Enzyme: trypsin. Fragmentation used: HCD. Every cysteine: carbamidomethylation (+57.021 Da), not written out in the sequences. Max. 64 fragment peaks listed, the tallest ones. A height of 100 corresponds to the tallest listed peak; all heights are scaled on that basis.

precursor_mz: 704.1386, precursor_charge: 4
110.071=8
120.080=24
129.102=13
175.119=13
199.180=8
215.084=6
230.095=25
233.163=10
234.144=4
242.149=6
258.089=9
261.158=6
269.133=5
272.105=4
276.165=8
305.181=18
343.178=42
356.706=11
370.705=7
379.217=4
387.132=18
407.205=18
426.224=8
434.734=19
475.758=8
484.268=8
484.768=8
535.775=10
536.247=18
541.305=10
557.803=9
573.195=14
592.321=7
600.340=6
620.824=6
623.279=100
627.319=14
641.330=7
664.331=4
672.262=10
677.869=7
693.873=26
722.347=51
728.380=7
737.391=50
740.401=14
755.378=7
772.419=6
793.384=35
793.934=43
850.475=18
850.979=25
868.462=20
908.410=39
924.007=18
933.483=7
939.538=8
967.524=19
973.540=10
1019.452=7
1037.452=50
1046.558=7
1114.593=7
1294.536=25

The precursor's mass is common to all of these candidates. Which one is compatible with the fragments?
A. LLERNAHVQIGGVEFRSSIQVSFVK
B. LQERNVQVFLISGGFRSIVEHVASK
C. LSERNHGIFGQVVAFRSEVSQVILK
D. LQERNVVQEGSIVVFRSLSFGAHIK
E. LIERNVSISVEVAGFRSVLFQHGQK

LQERNVQVFLISGGFRSIVEHVASK, choice B. b and y ion matches: 0 for A, 19 for B, 0 for C, 8 for D and 1 for E.

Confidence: 99%
Fragment matches: 737.391 y14++, 793.934 y15++, 693.873 y13++, 850.979 y16++ isotope, 120.080 imm(F), 868.462 b7+, 967.524 b8+, 434.734 b7++, 305.181 y3+, 924.007 y17++, 850.475 y16++, 740.401 b6+, 129.102 y1-H2O+, 541.305 y5+, 973.540 y18++, 557.803 b9++, 484.768 b8++ isotope, 475.758 b8-NH3++, 484.268 b8++, 939.538 a8+, 110.071 imm(H), 426.224 b7-NH3++, 641.330 b5+, 1114.593 b9+, 370.705 b6++, 728.380 y14-H2O++, 242.149 b2+, 234.144 y2+